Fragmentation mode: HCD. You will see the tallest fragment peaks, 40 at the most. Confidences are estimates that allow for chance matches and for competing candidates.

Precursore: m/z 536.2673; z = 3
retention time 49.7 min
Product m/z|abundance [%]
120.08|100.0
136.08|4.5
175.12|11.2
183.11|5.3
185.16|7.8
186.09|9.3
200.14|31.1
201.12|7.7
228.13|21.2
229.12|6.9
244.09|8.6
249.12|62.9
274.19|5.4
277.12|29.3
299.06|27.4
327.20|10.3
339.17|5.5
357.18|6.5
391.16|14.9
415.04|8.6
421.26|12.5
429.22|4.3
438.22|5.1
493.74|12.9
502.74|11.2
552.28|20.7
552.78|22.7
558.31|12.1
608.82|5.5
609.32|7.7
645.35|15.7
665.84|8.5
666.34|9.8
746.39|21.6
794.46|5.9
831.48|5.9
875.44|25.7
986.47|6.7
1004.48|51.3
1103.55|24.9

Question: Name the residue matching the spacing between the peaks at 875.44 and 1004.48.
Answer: With a residue mass of 129.04, glutamate (E) matches the gap of 129.04.

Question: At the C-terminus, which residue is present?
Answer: Arginine (R).

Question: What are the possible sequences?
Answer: FENLVEETSHFVR
ID confidence: 99%

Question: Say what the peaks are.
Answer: {"Imm-F": 120.08, "y1": 175.12, "internal NL-28": 200.14, "internal VE-28": 201.12, "internal NL": 228.13, "internal VE": 229.12, "internal EN": 244.09, "a2": 249.12, "y2": 274.19, "b2": 277.12, "internal NLV": 327.20, "internal ENL-18": 339.17, "internal ENL": 357.18, "b3": 391.16, "y3": 421.26, "y7-18^2": 429.22, "y7^2": 438.22, "y8-18^2": 493.74, "y8^2": 502.74, "y9^2": 552.28, "y9^2 iso1": 552.78, "y4": 558.31, "y10^2": 608.82, "y10^2 iso1": 609.32, "y5": 645.35, "y11^2": 665.84, "y11^2 iso1": 666.34, "y6": 746.39, "y7": 875.44, "y8-18": 986.47, "y8": 1004.48, "y9": 1103.55}

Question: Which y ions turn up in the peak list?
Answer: y1, y2, y3, y4, y5, y6, y7, y8, y9, y10 and y11.

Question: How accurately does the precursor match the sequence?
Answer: Computed m/z 536.2669, giving +0.8 ppm error.